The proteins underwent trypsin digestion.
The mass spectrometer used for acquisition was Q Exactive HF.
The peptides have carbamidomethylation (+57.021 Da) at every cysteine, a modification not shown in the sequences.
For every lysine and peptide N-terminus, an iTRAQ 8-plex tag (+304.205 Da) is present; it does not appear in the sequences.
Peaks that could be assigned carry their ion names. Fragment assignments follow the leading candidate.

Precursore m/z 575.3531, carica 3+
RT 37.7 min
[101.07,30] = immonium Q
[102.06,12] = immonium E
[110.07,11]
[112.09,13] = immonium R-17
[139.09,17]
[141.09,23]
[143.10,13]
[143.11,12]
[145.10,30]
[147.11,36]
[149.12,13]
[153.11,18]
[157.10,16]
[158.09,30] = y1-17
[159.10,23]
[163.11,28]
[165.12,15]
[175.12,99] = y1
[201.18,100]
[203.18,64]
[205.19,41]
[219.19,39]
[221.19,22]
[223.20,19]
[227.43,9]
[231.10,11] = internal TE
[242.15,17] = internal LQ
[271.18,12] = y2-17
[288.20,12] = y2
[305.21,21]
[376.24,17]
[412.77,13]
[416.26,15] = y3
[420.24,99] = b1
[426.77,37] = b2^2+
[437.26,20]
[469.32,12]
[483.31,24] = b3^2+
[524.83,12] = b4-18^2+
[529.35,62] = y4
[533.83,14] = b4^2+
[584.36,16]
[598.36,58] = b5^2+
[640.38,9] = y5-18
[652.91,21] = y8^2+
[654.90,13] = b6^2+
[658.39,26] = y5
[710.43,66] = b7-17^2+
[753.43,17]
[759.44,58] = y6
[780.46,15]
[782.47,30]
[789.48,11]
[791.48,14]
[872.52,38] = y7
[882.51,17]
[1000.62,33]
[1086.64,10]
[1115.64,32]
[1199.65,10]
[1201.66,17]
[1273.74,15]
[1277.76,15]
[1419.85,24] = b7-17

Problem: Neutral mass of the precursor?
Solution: Result 1723.037 Da; calc: (m/z − 1.00728) × 3.

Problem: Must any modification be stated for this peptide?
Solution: No modifications to list.

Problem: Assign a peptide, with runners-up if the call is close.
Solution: DKLTELQLR [high, 99%]

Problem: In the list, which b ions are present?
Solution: b1, b2, b3, b4, b5 and b6.

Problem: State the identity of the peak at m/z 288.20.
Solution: The m/z 288.20 peak is y2, meaning the last 2 residues (LR), charge 1+.

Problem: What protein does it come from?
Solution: Transmembrane p24 trafficking protein 4 (TMED4, A0A452FBP1), residues 140 to 148; number of other genes with the same peptide: 1.